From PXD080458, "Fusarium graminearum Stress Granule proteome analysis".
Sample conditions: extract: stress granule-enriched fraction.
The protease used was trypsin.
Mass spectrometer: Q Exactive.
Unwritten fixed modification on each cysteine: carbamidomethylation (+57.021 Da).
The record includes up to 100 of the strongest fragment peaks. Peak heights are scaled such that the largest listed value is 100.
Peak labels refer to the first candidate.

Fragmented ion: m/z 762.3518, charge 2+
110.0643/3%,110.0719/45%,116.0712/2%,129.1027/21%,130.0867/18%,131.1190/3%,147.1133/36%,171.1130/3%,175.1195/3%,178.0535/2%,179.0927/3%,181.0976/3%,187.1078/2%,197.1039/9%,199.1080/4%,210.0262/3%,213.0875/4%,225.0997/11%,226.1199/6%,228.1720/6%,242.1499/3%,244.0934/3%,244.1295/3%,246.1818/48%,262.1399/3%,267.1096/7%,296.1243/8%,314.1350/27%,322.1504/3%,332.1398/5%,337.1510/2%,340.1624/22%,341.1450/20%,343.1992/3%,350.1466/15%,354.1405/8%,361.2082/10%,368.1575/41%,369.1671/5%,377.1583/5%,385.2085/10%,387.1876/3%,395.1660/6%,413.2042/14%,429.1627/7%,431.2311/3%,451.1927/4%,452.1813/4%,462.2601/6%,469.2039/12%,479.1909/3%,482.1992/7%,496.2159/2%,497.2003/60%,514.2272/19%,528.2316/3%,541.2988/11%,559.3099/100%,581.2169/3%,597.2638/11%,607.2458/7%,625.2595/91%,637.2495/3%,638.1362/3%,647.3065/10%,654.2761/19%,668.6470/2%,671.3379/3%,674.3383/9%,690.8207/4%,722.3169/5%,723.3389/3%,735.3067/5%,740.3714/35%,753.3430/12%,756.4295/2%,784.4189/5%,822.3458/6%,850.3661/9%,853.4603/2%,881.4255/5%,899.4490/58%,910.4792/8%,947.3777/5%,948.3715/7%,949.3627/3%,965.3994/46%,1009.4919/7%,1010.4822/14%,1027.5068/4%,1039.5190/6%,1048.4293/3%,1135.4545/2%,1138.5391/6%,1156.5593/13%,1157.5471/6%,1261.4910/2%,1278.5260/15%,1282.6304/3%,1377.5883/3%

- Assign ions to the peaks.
  y5 = 559.3099 | b5 = 625.2595 | b4 = 497.2003 | y8 = 899.4490 | y2 = 246.1818 | b8 = 965.3994 | immonium H = 110.0719 | b3 = 368.1575 | y1 = 147.1133 | internal DPT = 314.1350 | a3 = 340.1624 | y1-18 = 129.1027 | internal PQD = 341.1450 | internal PQDPTD = 654.2761 | y1-17 = 130.0867 | b11 = 1278.5260 | b3-18 = 350.1466 | y9-17 = 1010.4822 | internal PTDV = 413.2042 | y10 = 1156.5593 | a4 = 469.2039 | parent-18(2+) = 753.3430 | internal SH = 225.0997 | a5 = 597.2638 | y5-18 = 541.2988 | y3 = 361.2082 | y11(2+) = 647.3065 | internal SH-28 = 197.1039 | y6 = 674.3383 | b7 = 850.3661 | internal DPT-18 = 296.1243 | internal SHE = 354.1405 | internal DPTD = 429.1627 | b8-17 = 948.3715 | b5-18 = 607.2458 | internal HE = 267.1096 | y9-18 = 1009.4919 | internal SHEQ = 482.1992 | y10-18 = 1138.5391 | internal QP = 226.1199 | internal HEQ = 395.1660 | y4 = 462.2601 | y2-18 = 228.1720 | internal HEQ-18 = 377.1583 | b6 = 722.3169 | y9 = 1027.5068 | internal PT = 199.1080 | b2-18 = 213.0875 | y12(2+) = 690.8207 | b4-18 = 479.1909 | b12 = 1377.5883 | y3-18 = 343.1992 | internal QD = 244.0934 | internal PT-18 = 181.0976 | internal PT-28 = 171.1130 | a1 = 116.0712 | b11-17 = 1261.4910

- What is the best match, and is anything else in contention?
  [+42.0106]-TSHEQPQDPTDVK (prob. 99%)

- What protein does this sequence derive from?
  Aminoglycoside phosphotransferase domain-containing protein (FUG_LOCUS465473, A0A4U9EZH2, Gibberella zeae), residues 2 to 14.

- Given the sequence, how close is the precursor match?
  The calculated value is m/z 762.3523, and the resulting error is -0.6 ppm.

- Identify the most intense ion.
  m/z 559.3099 is identified as y5, representing the last 5 residues (PTDVK), charge 1+.